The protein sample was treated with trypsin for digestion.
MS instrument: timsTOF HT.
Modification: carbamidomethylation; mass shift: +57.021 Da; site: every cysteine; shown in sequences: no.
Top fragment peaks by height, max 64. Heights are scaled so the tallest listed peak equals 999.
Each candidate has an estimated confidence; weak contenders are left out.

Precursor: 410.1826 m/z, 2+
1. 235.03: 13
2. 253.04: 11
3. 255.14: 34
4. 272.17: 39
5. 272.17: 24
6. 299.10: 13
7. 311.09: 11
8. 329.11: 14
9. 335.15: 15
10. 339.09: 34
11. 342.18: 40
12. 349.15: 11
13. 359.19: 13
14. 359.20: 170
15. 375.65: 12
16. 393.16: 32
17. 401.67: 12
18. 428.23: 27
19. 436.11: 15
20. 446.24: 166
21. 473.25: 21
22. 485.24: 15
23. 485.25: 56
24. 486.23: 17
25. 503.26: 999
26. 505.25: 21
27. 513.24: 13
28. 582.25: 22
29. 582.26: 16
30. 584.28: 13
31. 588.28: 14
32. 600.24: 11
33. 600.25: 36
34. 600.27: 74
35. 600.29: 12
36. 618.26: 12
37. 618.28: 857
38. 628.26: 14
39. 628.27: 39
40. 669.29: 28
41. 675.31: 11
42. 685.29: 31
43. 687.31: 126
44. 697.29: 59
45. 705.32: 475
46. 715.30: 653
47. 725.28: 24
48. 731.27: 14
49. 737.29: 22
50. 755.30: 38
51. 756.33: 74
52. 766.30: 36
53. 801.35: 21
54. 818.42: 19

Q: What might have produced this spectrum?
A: NSDGSSPR
Probability: 99%
Alternatives: none

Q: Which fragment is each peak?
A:
255.14	y(2)-NH3
272.17	y(2)
342.18	y(3)-NH3
359.20	y(3)
401.67	prec-NH3 2+
428.23	y(4)-H2O
446.24	y(4)
485.25	y(5)-H2O
486.23	y(5)-NH3
503.26	y(5)
600.27	y(6)-H2O
618.28	y(6)
687.31	y(7)-H2O
705.32	y(7)

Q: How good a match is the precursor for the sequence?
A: With a calculated m/z of 410.1832, the error comes to -1.5 ppm.

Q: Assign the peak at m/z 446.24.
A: The peak at m/z 446.24 is assigned to y(4), which represents the last 4 residues (SSPR), charge 1+.

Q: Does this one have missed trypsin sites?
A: There are none.